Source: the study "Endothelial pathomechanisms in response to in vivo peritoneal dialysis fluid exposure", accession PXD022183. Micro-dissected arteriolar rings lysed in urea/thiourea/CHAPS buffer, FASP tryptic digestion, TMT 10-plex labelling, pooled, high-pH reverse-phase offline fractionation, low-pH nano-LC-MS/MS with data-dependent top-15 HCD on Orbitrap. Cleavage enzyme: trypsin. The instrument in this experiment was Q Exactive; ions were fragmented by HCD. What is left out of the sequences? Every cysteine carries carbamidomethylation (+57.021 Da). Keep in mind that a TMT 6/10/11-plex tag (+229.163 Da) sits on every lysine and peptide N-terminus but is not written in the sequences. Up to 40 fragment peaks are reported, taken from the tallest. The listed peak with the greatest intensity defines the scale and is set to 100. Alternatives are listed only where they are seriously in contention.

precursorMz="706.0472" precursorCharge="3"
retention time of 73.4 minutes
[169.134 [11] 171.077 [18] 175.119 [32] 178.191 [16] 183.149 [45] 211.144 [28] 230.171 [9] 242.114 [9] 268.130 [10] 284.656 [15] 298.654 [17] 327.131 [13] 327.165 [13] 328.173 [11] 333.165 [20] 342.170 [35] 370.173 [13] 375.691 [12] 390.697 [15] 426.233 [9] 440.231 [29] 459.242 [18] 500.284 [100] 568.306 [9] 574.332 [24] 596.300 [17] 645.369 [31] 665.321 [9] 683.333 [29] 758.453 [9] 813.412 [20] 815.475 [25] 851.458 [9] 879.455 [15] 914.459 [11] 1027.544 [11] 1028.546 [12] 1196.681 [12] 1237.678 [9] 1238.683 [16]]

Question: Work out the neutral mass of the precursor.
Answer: (m/z − 1.00728) × 3 = 2115.120 Da.

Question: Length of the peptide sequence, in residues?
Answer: Its length is 17 residues.

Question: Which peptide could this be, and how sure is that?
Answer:
* DNHSPVPIITPTDPIDR - firm

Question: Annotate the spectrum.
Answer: y1 = 175.119, int. PI-CO = 183.149, int. PI = 211.144, tag ion = 230.171, b3++ = 298.654, b4-H2O++ = 333.165, b4++ = 342.170, b5++ = 390.697, b6++ = 440.231, b2 = 459.242, y4 = 500.284, a3 = 568.306, b3 = 596.300, b4-H2O = 665.321, b4 = 683.333, y7 = 813.412, a6 = 851.458, b6 = 879.455, y8 = 914.459, y9 = 1027.544, y9 isotope = 1028.546, y11 = 1237.678

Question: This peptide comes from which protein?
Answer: Acetyl-CoA carboxylase 2 (ACACB, O00763), residues 2016 to 2032.

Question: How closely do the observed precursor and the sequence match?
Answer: The expected m/z is 706.0461, making the error +1.6 ppm.

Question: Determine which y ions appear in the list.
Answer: y1, y4, y7, y8, y9 and y11.